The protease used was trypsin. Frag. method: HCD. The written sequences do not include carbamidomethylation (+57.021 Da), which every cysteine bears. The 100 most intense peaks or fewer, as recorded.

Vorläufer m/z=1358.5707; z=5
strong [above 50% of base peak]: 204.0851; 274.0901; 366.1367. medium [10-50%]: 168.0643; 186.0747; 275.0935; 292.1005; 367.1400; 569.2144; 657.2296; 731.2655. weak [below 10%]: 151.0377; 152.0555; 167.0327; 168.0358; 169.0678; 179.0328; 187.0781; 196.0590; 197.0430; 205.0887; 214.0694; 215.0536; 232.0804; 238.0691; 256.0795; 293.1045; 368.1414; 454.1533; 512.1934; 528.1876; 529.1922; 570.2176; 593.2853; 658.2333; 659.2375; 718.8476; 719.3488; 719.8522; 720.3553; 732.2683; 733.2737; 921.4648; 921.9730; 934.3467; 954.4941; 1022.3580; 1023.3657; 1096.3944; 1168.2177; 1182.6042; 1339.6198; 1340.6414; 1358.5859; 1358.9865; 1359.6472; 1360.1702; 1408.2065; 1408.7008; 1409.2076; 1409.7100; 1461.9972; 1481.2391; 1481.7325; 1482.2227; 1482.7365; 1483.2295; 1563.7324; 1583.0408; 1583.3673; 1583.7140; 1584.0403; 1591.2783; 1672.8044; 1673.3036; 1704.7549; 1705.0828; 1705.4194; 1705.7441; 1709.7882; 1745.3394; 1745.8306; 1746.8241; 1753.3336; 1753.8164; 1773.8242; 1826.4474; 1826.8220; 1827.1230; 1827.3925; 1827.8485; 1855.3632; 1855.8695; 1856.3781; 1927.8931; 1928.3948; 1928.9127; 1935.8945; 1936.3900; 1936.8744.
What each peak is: -
Call: not identified